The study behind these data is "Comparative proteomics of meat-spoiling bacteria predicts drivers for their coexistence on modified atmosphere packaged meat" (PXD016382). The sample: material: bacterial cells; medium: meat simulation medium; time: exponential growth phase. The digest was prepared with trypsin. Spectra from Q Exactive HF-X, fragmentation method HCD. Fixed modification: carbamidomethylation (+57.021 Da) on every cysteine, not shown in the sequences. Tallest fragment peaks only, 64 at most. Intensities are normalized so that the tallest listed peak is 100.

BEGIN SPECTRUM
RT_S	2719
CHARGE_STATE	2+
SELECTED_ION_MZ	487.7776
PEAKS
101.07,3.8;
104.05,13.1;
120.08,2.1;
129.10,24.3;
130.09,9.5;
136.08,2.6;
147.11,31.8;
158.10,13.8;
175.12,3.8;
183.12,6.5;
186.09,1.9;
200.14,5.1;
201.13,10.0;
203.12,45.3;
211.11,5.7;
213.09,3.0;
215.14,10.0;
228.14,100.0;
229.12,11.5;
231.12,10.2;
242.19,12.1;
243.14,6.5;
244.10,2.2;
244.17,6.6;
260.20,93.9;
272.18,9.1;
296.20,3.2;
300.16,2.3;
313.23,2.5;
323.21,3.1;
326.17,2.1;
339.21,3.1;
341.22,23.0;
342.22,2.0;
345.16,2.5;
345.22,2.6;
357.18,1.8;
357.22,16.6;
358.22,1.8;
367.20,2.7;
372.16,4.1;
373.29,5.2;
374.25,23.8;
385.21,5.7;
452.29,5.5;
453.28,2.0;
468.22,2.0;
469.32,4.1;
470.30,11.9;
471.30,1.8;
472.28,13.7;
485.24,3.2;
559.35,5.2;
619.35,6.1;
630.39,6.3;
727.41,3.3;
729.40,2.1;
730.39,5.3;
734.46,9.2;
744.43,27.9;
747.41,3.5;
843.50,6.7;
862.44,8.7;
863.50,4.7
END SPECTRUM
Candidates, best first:
1) MVNAGELLK (confidence 99%)
Molecular formula: C42H75N11O13S | Mass error: +14.3 ppm | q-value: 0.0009 | Measured neutral mass: 973.541 Da
Peaks accounted for: immonium M at 104.05 | y1-H2O at 129.10 | y1-NH3 at 130.09 | y1 at 147.11 | a2 at 203.12 | b2 at 231.12 | y2-H2O at 242.19 | y2 at 260.20 | internal-GEL at 300.16 | b3 at 345.16 | internal-NAGE at 372.16 | y3 at 373.29 | y5 at 559.35 | y6 at 630.39 | y7-NH3 at 727.41 | y7 at 744.43 | y8 at 843.50
Likely interfering peptide: LDQFPDLK, charge 2, m/z 488.27; its peaks: b2 at 229.12 | b3 at 357.18 | y4 at 472.28 | y5 at 619.35 | y6 at 747.41 | y7 at 862.44